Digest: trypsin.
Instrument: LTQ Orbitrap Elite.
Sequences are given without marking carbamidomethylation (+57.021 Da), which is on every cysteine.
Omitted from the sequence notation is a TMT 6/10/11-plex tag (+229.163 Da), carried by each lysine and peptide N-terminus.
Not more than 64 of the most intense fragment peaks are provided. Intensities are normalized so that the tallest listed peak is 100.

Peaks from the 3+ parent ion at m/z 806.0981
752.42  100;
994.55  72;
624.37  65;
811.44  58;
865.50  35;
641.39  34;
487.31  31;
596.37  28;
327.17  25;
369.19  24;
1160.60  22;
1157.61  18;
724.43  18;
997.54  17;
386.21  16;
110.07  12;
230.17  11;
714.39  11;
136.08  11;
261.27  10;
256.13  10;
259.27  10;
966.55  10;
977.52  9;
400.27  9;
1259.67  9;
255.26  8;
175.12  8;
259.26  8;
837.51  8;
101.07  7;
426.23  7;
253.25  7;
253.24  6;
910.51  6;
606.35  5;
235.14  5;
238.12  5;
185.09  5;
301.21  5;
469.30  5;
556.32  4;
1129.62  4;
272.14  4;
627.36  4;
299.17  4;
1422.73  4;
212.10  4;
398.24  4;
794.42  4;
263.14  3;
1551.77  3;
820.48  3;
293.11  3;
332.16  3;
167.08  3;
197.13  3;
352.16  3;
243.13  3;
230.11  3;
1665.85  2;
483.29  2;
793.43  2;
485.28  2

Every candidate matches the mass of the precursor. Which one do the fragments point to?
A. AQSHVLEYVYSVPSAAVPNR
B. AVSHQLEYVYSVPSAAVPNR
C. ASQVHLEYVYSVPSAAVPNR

Option B: AVSHQLEYVYSVPSAAVPNR. b and y ions matched in the spectrum: 18 for A, 21 for B and 18 for C.

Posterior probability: 0.99
Matched peaks: 110.07 = immonium H; 136.08 = immonium Y; 167.08 = internal PS-18; 175.12 = y1; 185.09 = internal PS; 197.13 = internal VP; 212.10 = internal PN; 230.11 = internal SAA; 230.17 = tag ion; 235.14 = internal YV-28; 238.12 = internal PSA-18; 243.13 = internal LE; 256.13 = internal PSA; 263.14 = internal YV; 272.14 = y2-17; 293.11 = internal EY; 301.21 = b1; 327.17 = internal PSAA; 369.19 = y3-17; 386.21 = y3; 400.27 = b2; 426.23 = internal PSAAV; 469.30 = b3-18; 485.28 = y4; 487.31 = b3; 556.32 = y5; 596.37 = a4; 606.35 = b4-18; 624.37 = b4; 627.36 = y6; 714.39 = y7; 724.43 = a5; 752.42 = b5; 793.43 = y8-18; 794.42 = y8-17; 811.44 = y8; 837.51 = a6; 865.50 = b6; 910.51 = y9; 966.55 = a7; 977.52 = b7-17; 994.55 = b7; 997.54 = y10; 1129.62 = a8; 1157.61 = b8; 1160.60 = y11; 1259.67 = y12; 1422.73 = y13; 1551.77 = y14